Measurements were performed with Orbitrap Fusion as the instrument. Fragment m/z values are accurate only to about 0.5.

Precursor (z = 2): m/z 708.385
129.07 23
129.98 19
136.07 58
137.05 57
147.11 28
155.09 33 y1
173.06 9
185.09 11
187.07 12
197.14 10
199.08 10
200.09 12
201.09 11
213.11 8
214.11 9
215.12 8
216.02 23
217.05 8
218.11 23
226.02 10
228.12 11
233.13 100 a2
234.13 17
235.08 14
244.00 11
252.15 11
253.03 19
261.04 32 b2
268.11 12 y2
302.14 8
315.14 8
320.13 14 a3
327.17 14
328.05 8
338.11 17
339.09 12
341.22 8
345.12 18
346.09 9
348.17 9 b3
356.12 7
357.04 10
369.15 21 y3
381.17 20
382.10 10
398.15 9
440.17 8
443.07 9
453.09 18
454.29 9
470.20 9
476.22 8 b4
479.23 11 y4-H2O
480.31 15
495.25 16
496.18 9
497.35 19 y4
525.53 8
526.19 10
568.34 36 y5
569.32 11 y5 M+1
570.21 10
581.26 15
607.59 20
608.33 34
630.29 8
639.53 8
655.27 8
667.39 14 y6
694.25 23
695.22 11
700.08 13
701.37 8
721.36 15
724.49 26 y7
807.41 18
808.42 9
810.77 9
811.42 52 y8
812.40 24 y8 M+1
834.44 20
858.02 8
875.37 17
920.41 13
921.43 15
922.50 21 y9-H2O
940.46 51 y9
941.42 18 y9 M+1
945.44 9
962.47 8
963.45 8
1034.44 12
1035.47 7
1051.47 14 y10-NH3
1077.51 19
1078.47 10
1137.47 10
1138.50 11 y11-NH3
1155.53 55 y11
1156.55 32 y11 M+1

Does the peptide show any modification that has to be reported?
Yes. Present: a heavy SILAC label on K13.

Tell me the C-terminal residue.
Lysine, K.

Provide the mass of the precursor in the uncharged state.
Evaluating 2 × (m/z − 1.00728) gives 1414.755 Da.

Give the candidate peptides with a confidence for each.
- FLSQESGVAQTLK(+8.01)	99%

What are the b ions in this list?
b2, b3 and b4.

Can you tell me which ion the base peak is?
The peak at m/z 233.13 belongs to a2, i.e. the first 2 residues (FL), charge 1+, minus CO.

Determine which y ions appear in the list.
y1, y2, y3, y4, y5, y6, y7, y8, y9 and y11.

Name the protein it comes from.
Rho GTPase-activating protein 18 (ARHGAP18, Q8N392), residues 608 to 620.